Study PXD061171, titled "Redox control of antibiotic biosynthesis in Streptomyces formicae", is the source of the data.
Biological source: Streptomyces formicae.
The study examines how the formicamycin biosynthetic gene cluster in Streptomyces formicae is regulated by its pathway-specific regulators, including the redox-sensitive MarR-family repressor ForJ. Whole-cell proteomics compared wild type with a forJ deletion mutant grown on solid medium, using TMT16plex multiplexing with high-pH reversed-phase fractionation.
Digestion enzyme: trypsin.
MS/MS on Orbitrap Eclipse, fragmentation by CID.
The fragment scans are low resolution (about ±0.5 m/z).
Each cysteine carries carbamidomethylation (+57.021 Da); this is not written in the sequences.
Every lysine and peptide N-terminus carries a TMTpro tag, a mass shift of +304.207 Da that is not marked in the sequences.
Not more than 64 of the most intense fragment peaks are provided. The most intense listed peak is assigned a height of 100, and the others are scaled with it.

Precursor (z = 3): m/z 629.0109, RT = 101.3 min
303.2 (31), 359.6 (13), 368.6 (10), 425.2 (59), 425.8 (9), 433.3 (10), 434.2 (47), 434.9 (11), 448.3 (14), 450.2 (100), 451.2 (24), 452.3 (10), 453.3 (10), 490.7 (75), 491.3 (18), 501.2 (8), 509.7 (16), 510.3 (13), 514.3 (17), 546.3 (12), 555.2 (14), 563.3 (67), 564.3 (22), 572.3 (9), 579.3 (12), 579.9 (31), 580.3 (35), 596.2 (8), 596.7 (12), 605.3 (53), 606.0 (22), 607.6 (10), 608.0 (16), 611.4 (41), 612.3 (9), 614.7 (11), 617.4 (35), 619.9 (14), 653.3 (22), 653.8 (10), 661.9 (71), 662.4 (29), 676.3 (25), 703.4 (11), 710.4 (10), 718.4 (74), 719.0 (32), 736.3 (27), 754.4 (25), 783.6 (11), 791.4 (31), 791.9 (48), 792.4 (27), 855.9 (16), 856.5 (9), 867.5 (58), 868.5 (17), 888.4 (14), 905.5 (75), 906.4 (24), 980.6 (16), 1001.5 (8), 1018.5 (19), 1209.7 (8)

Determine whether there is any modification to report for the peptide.
Yes. What should be reported: oxidation on M12.

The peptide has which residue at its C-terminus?
Arginine, written R.

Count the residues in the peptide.
14 amino acid residues.

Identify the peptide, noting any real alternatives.
FGASSLLNDLLM[Oxidation]QR 0.99

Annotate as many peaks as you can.
y2 (303.2); y3 (450.2); y3 isotope (451.2); y7^2+ (453.3); b7^2+ (490.7); y8^2+ (509.7); y4 (563.3); y4 isotope (564.3); b3 (580.3); b9^2+ (605.3); y11^2+ (653.8); b10^2+ (661.9); y5 (676.3); b11^2+ (718.4); b5-H2O (736.3); b5 (754.4); y6 (791.4); b12^2+ (791.9); b13^2+ (855.9); b6 (867.5); b6 isotope (868.5); y7-NH3 (888.4); y7 (905.5); y7 isotope (906.4); b7 (980.6); y8-NH3 (1001.5); y8 (1018.5); b9 (1209.7)

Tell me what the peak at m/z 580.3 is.
m/z 580.3 is assigned as b3, that is, the first 3 residues (FGA), charge 1+.

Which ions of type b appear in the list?
b3, b5, b6, b7, b9, b10, b11, b12 and b13.

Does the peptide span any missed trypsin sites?
It has none.

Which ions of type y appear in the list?
y2, y3, y4, y5, y6, y7, y8 and y11.